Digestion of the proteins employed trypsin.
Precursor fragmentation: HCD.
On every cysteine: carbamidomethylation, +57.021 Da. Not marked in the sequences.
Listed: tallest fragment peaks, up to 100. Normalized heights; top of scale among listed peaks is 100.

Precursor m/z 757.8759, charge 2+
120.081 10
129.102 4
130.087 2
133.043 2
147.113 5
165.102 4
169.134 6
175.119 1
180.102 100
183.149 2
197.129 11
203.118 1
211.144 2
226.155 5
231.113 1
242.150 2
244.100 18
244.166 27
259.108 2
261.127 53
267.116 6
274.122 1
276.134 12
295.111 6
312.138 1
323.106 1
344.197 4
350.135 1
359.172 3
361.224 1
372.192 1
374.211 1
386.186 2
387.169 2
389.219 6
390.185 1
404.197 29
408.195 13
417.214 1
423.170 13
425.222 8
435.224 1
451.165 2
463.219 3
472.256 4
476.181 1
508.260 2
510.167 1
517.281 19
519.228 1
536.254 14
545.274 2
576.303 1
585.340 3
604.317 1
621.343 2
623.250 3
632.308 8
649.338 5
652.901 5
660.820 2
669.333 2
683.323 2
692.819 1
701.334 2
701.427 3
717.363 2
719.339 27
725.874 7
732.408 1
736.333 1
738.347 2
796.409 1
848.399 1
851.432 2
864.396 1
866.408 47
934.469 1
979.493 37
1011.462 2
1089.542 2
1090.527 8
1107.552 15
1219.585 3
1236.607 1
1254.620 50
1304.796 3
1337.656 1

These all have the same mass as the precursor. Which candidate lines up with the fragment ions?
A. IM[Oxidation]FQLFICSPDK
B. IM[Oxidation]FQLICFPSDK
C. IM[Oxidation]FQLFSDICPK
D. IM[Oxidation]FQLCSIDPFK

C, IM[Oxidation]FQLFSDICPK. Ion types: b and y; matched: 12 for A, 10 for B, 16 for C and 10 for D.

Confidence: 99%
Assigned peaks: {"261.127": "b2", "1254.620": "y10", "866.408": "y7", "979.493": "y8", "404.197": "y3", "244.166": "y2", "719.339": "y6", "517.281": "y4", "1107.552": "y9", "536.254": "b4", "408.195": "b3", "423.170": "M[Oxidation]FQ internal", "276.134": "FQ internal", "197.129": "b2-CH4SO", "120.081": "imm F", "1090.527": "y9-NH3", "632.308": "y5", "725.874": "precursor-CH4SO 2+", "389.219": "FQL internal", "295.111": "M[Oxidation]F internal", "267.116": "M[Oxidation]F-CO internal", "649.338": "b5", "147.113": "y1", "226.155": "y2-H2O", "129.102": "y1-H2O", "344.197": "b3-CH4SO", "472.256": "b4-CH4SO", "463.219": "LFSD internal", "585.340": "b5-CH4SO", "508.260": "a4", "1089.542": "y9-H2O", "386.186": "y3-H2O", "387.169": "y3-NH3", "545.274": "y9-H2O 2+", "621.343": "a5", "133.043": "imm C(cam)", "669.333": "y11-CH4SO 2+", "130.087": "y1-NH3", "701.334": "y11 2+", "242.150": "QL internal", "350.135": "FSD internal", "390.185": "b3-H2O", "274.122": "IC internal", "519.228": "b4-NH3", "476.181": "SDIC internal", "848.399": "y7-H2O", "796.409": "b6", "692.819": "y11-NH3 2+", "1236.607": "y10-H2O", "732.408": "b6-CH4SO", "934.469": "b8-CH4SO", "1337.656": "y11-CH4SO"}